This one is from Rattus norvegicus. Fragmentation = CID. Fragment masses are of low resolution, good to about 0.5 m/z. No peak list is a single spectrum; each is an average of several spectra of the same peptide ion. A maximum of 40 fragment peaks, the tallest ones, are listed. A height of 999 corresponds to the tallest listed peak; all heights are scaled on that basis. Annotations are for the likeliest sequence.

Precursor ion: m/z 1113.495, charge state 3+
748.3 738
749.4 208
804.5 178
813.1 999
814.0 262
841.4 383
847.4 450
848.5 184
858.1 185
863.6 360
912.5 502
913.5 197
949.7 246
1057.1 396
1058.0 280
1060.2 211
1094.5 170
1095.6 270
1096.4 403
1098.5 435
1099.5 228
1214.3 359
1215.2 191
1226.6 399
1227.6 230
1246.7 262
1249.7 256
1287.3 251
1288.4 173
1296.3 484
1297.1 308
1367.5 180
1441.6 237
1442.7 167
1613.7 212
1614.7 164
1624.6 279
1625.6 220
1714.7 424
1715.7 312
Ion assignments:
- y(7), 748.3
- y(8) +V, 847.4
- y(12), 1367.5
- y(14) +PC[+57.0215], 1624.6
- y(15)++ +T, 863.6
- y(17)++ +GD, 949.7
- y(19)++ +SQ, 1057.1
- y(21)++ +WQ, 1214.3
- y(22)++ +A, 1249.7
- b(8), 841.4
- b(9) +A, 912.5
- b(10) +W, 1098.5
- b(11) +Q, 1226.6
- b(13) +SQ, 1441.6
- b(15) +GD, 1613.7
- b(16) +T, 1714.7
- b(16)++, 858.1
- b(22)++, 1246.7
- b(23)++ +V, 1296.3
- y(7) M+1, 749.4
- y(8) M+1, 848.5
- b(9) M+1, 913.5
- b(10) M+1, 1099.5
- b(11) M+1, 1227.6
- b(13) M+1, 1442.7
- b(15) M+1, 1614.7
- y(14) M+1, 1625.6
- b(16) M+1, 1715.7
Candidates, best first: {"RGVDVSQVAWQSQGDTPC[+57.0215]SC[+57.0215]C[+57.0215]IVNNSNGSR": "highly likely"}
PTMs: carbamidomethylation on C18, carbamidomethylation on C20 and carbamidomethylation on C21; Calculated mass: 3337.4623 Da; Stretches of unproven order: R1-V8, S12-Q13, G14-D15, P17-C18, S19-I22, N24-R30